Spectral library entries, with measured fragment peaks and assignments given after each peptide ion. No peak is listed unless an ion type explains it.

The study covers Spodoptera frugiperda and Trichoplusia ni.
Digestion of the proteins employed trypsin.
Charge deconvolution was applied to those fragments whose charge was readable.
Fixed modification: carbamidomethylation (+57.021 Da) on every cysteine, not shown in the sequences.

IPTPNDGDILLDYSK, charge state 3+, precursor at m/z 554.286
  [129.102, 62] <y1-H2O>
  [136.076, 271] <immonium Y>
  [147.113, 56] <y1>
  [234.145, 117] <y2>
  [278.149, 548] <PTP-H2O internal>
  [296.162, 79] <PTP internal>
  [397.204, 109] <y3>
  [499.179, 91] <PNDGD internal>
  [512.235, 279] <y4>
  [625.324, 728] <y5>
  [738.402, 361] <y6>
  [810.363, 999] <b8>
  [923.449, 116] <b9>
Reliability: 99%

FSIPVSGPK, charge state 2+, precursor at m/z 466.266
  [120.081, 211] <immonium F>
  [129.102, 24] <y1-H2O>
  [169.133, 22] <PV-CO internal>
  [197.129, 12] <PV internal>
  [207.113, 110] <a2>
  [217.098, 53] <b2-H2O>
  [226.155, 14] <y2-H2O>
  [235.108, 122] <b2>
  [244.165, 32] <y2>
  [301.187, 64] <y3>
  [330.183, 38] <b3-H2O>
  [388.219, 152] <y4>
  [487.289, 33] <y5>
  [566.328, 37] <y6-H2O>
  [584.341, 999] <y6>
  [697.426, 172] <y7>
  [784.457, 184] <y8>
Reliability: 99%

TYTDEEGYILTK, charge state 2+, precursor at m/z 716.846
  [129.102, 25] <y1-H2O>
  [136.076, 121] <immonium Y>
  [147.113, 63] <y1>
  [215.139, 20] <LT internal>
  [217.081, 36] <TD internal>
  [237.124, 999] <a2>
  [248.160, 122] <y2>
  [265.119, 200] <b2>
  [334.178, 33] <GYI internal>
  [346.125, 27] <TDE internal>
  [361.246, 137] <y3>
  [374.119, 17] <DEE internal>
  [474.332, 89] <y4>
  [694.415, 148] <y6>
  [823.447, 119] <y7>
  [952.503, 172] <y8>
  [1049.515, 22] <y9-H2O>
  [1067.529, 288] <y9>
  [1168.573, 601] <y10>
Reliability: 99%

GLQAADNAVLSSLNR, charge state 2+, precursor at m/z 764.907
  [143.118, 191] <a2>
  [158.092, 12] <y1-NH3>
  [171.113, 138] <b2>
  [172.107, 20] <QA-CO internal>
  [175.119, 71] <y1>
  [200.103, 64] <QA internal>
  [242.149, 50] <LQ internal>
  [271.140, 18] <QAA internal>
  [272.137, 40] <y2-NH3>
  [289.162, 58] <y2>
  [299.172, 308] <b3>
  [313.189, 20] <LQA internal>
  [342.213, 14] <a4>
  [370.209, 141] <b4>
  [372.153, 44] <AADN internal>
  [385.219, 12] <y3-NH3>
  [386.169, 38] <QAAD internal>
  [402.249, 46] <y3>
  [413.252, 12] <a5>
  [441.246, 52] <b5>
  [489.279, 129] <y4>
  [556.272, 21] <b6>
  [576.311, 402] <y5>
  [653.289, 70] <b7-NH3>
  [689.394, 671] <y6>
  [741.359, 51] <b8>
  [788.465, 511] <y7>
  [859.503, 344] <y8>
  [956.512, 21] <y9-NH3>
  [973.543, 539] <y9>
  [1071.545, 39] <y10-NH3>
  [1088.569, 878] <y10>
  [1142.585, 55] <y11-NH3>
  [1159.609, 999] <y11>
  [1213.626, 54] <y12-NH3>
  [1230.643, 925] <y12>
  [1340.697, 157] <y13-H2O>
  [1341.675, 85] <y13-NH3>
  [1358.707, 61] <y13>
Reliability: 99%